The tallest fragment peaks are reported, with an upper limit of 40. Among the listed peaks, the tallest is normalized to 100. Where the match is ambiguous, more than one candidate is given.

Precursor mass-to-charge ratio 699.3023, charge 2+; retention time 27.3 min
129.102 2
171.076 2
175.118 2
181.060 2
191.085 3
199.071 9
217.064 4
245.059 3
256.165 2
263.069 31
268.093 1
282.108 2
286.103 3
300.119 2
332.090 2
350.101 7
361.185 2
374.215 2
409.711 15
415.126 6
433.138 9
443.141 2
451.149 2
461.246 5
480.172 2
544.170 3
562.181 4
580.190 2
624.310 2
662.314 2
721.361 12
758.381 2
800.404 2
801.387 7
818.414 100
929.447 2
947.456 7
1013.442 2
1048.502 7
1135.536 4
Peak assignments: 175.118 -> y1, 199.071 -> b2-CH4SO, 245.059 -> b2-H2O, 263.069 -> b2, 286.103 -> b3-CH4SO, 332.090 -> b3-H2O, 350.101 -> b3, 361.185 -> y6++, 374.215 -> y3, 409.711 -> y7++, 433.138 -> b4-H2O, 451.149 -> b4, 461.246 -> y4, 562.181 -> b5-H2O, 580.190 -> b5, 624.310 -> y5, 721.361 -> y6, 800.404 -> y7-H2O, 801.387 -> y7-NH3, 818.414 -> y7, 929.447 -> y8-H2O, 947.456 -> y8, 1048.502 -> y9, 1135.536 -> y10
Possible identities:
1. M(ox)DSTEPPYSQAR (almost certain, 99%)
Theoretical neutral mass: 1396.5929 Da
Share of listed intensity explained: 86%
Backbone bonds with an ion: 9 of 11
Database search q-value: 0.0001
Observed mass: 1396.590 Da
Stretches of unproven order: M1-D2, Q10-A11

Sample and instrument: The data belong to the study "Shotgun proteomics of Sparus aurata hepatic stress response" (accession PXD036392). Sample origin: Sparus aurata. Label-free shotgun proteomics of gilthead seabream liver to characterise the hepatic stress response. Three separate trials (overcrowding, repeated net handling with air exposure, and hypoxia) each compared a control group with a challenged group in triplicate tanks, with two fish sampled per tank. Liver proteins extracted in urea/thiourea/CHAPS, cleaned up, SP3 digestion with Trypsin/LysC; 500 ng peptides on nanoLC (50 cm C18 EASY-Spray) coupled to Q Exactive, positive-mode DDA top-10 HCD, label-free. Proteolytic enzyme: trypsin. MS used: Q Exactive.